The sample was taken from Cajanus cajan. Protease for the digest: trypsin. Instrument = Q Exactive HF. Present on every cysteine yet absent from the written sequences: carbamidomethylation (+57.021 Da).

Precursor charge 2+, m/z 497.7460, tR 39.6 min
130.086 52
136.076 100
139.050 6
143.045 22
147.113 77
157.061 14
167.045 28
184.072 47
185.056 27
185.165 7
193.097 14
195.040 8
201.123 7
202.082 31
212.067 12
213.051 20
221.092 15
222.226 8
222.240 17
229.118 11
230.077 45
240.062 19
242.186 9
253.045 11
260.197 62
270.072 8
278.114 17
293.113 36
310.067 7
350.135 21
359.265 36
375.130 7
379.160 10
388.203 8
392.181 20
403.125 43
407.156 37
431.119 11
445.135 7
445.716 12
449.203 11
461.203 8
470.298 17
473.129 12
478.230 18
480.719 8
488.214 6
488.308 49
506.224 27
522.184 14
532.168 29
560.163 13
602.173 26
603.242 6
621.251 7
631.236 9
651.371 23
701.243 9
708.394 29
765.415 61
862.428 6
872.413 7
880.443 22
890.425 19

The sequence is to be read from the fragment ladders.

Precursor m/z = 497.7460, charge = 2+, neutral mass = 993.477 Da.

y series, read from the C-terminus, starting from water plus a proton (19.018):
y1 147.113: +128.095 = K
y2 260.197: +113.084 = L/I
y3 359.265: +99.068 = V
y4 488.308: +129.043 = E
y5 651.371: +163.063 = Y
y6 708.394: +57.023 = G
y7 765.415: +57.021 = G
y8 880.443: +115.028 = D
The whole peptide (MH+) lies 114.04 above the last y ion, matching N

The peptide that matches is NDGGYEVIK, with a calculated mass of 993.477 Da. The ladders do not distinguish L from I.

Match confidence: almost certain, 99%
Peak labels:
* 130.086 = y1-NH3
* 136.076 = imm(Y)
* 147.113 = y1
* 193.097 = GY-CO internal
* 201.123 = EV-CO internal
* 202.082 = a2
* 212.067 = b2-H2O
* 213.051 = b2-NH3
* 221.092 = GY internal
* 229.118 = EV internal
* 230.077 = b2
* 242.186 = y2-H2O
* 260.197 = y2
* 270.072 = b3-NH3
* 278.114 = GGY internal
* 293.113 = YE internal
* 350.135 = GYE internal
* 359.265 = y3
* 392.181 = YEV internal
* 407.156 = GGYE internal
* 449.203 = GYEV internal
* 470.298 = y4-H2O
* 488.308 = y4
* 651.371 = y5
* 708.394 = y6
* 765.415 = y7
* 862.428 = y8-H2O
* 880.443 = y8